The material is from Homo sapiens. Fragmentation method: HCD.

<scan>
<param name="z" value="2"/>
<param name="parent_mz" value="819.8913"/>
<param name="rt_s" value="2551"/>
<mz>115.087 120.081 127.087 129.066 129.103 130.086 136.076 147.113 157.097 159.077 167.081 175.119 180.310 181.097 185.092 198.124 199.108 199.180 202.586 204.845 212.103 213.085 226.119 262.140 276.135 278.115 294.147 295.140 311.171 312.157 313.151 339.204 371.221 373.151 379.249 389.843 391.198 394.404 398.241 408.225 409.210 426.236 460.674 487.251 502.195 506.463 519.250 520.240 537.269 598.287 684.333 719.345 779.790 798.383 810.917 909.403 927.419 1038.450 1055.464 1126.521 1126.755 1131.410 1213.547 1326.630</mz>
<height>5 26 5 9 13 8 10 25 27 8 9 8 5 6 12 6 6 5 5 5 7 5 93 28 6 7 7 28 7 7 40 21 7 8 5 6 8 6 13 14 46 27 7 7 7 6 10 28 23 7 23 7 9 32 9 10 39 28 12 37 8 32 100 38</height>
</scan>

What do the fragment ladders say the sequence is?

Since the precursor at m/z 819.8913 has charge 2+, its neutral mass is 1637.768 Da.

y series | from C-terminus | start H2O + H+ (19.018):
y1 147.113: +128.095 = K
y2 262.140: +115.027 = D
y3 409.210: +147.070 = F
y4 537.269: +128.059 = Q
y5 684.333: +147.064 = F
y6 798.383: +114.050 = N
y7 927.419: +129.036 = E
y9 1126.521: +199.102 = tentatively A + Q, order unknown
y10 1213.547: +87.026 = S
y11 1326.630: +113.083 = L/I
From the last y ion to the whole peptide (MH+): 312.15 = a gap (residues unknown)

From the N-terminus, the b series, with one proton (1.007) as its origin:
b2 185.092: +184.085 = tentatively P + S, order unknown
b3 313.151: +128.059 = Q
b4 426.236: +113.085 = L/I

Together the steps give [gap 184.085]QLS[gap 199.102]ENFQFDK, with each open stretch written as its mass. L stands for leucine or isoleucine, which have the same mass.

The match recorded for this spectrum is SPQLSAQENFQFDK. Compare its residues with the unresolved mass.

The gap of 184.085 is SP, calculated 184.085.
The gap of 199.102 is AQ, calculated 199.096.
The peptide's calculated mass is 1637.769 Da.

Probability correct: 99%
Fragment matches: 120.081 (Imm-F); 129.103 (y1-H2O); 130.086 (y1-NH3); 147.113 (y1); 157.097 (a2); 159.077 (internal-SA); 167.081 (b2-H2O); 185.092 (b2); 198.124 (internal-PQ-CO); 226.119 (internal-PQ); 262.140 (y2); 276.135 (internal-FQ); 295.140 (b3-H2O); 313.151 (b3); 339.204 (internal-PQL); 391.198 (y3-H2O); 398.241 (a4); 408.225 (b4-H2O); 409.210 (y3); 426.236 (b4); 519.250 (y4-H2O); 520.240 (y4-NH3); 537.269 (y4); 684.333 (y5); 719.345 (y12-NH3²⁺); 798.383 (y6); 909.403 (y7-H2O); 927.419 (y7); 1038.450 (y8-NH3); 1126.521 (y9); 1213.547 (y10); 1326.630 (y11)